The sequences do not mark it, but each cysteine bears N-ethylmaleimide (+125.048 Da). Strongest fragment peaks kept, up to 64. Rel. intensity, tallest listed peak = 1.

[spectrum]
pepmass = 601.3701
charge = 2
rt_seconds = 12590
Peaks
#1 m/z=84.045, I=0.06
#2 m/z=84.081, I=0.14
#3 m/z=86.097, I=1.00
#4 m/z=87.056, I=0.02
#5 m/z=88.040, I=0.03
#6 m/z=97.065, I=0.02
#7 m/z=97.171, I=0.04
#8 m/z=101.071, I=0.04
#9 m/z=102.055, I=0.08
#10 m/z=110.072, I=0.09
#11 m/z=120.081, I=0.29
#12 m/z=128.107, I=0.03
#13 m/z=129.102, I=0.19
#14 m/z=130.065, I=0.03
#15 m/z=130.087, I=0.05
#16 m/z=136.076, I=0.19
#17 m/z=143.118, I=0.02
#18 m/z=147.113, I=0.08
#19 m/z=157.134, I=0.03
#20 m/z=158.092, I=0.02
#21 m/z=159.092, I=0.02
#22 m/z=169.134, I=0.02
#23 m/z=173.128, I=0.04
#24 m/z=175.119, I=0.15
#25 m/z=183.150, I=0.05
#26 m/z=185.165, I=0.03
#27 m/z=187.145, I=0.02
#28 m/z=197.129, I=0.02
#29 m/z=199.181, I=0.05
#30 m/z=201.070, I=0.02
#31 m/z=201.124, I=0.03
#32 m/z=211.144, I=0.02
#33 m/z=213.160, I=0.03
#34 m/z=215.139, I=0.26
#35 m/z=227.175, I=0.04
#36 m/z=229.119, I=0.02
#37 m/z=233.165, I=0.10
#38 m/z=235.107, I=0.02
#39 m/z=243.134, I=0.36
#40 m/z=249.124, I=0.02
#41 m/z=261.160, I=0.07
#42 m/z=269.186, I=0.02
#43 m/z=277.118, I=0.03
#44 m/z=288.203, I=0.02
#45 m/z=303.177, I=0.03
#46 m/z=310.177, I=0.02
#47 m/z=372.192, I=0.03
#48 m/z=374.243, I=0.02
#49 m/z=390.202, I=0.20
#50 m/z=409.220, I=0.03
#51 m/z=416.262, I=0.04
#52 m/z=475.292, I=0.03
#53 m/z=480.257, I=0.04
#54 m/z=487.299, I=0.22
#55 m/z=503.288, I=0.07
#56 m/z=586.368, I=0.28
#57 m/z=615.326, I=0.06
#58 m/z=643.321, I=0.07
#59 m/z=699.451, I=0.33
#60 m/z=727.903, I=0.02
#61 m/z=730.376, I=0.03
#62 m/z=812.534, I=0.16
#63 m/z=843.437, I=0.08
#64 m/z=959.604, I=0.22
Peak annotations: 175.12 y1, 303.18 y2, 416.26 y3, 487.30 y4, 586.37 y5, 699.45 y6, 812.53 y7, 959.60 y8, 243.13 b2, 390.20 b3, 503.29 b4, 158.09 y1-NH3, 372.19 b3-H2O, 215.14 a2, 475.29 a4, 185.17 int. LV-CO, 199.18 int. LL-CO, 213.16 int. LV, 227.18 int. LL, 233.17 int. FL-CO, 249.12 int. EF-CO, 261.16 int. FL, 277.12 int. EF, 374.24 int. FLL, 84.05 E-H2O immonium, 86.10 L/I immonium, 101.07 Q immonium, 102.06 E immonium, 120.08 F immonium
Possible identities:
  LEFLLVALQR: very strong
Theoretical neutral mass: 1200.7230 Da; Explained intensity: 72%; Protein's organism: Drosophila melanogaster; Neutral mass: 1200.726 Da

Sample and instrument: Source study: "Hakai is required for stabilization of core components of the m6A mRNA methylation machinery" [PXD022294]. Sample source (organism): Drosophila melanogaster. Sample conditions: strain: S2R+; material: cells; genotype: control knockdown (lacZ dsRNA). The proteins underwent trypsin digestion. Which instrument and fragmentation? Q Exactive Plus and HCD.